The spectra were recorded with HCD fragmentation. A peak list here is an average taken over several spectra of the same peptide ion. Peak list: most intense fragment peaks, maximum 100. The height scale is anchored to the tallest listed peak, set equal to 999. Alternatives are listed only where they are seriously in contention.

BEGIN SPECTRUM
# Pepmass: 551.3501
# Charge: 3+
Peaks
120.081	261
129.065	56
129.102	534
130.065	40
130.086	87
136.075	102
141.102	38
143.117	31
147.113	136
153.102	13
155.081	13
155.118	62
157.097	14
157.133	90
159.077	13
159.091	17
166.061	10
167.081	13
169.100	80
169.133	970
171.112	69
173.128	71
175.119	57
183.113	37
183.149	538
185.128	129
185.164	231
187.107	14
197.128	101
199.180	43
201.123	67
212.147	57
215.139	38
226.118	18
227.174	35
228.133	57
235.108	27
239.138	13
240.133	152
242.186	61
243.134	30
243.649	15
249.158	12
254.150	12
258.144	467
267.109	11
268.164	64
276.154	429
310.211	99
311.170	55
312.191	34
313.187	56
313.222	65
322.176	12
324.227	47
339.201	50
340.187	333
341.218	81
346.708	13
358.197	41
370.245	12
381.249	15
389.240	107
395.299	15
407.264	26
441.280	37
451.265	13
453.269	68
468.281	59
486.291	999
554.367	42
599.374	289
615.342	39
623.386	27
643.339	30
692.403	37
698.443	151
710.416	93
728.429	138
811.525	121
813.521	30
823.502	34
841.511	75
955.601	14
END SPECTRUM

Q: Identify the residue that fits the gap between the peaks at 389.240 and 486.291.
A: The spacing comes out at 97.051. That corresponds to proline (P), residue mass 97.053.

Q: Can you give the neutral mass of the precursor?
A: 1651.028 Da; that is (m/z − 1.00728) times 3.

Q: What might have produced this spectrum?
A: LKALGASSILVLPIEK
Assignment confidence: 0.99

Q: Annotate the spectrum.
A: 129.065 int. GA | 129.102 y1-H2O | 130.086 y1-NH3 | 143.117 int. LG-CO | 147.113 y1 | 157.133 int. AL-CO | 159.077 int. AS | 171.112 int. LG | 173.128 int. SI-CO | 183.113 int. SI-H2O | 185.128 int. AL | 199.180 int. IL-CO | 201.123 int. SI | 215.139 int. IE-CO | 227.174 int. IL | 242.186 b2 | 243.134 int. IE | 243.649 y4++ | 258.144 y2-H2O | 276.154 y2 | 310.211 int. VLP | 313.187 int. ALGA | 313.222 b3 | 322.176 int. PIE-H2O | 324.227 int. LPI | 340.187 int. PIE | 370.245 int. KALG | 389.240 y3 | 453.269 int. LPIE | 468.281 y4-H2O | 486.291 y4 | 554.367 b6 | 599.374 y5 | 623.386 b7-H2O | 698.443 y6 | 710.416 b8-H2O | 728.429 b8 | 811.525 y7 | 813.521 a9 | 823.502 b9-H2O | 841.511 b9

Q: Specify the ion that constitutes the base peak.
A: The ion y4 gives the peak at m/z 486.291; it corresponds to the last 4 residues (PIEK), charge 1+.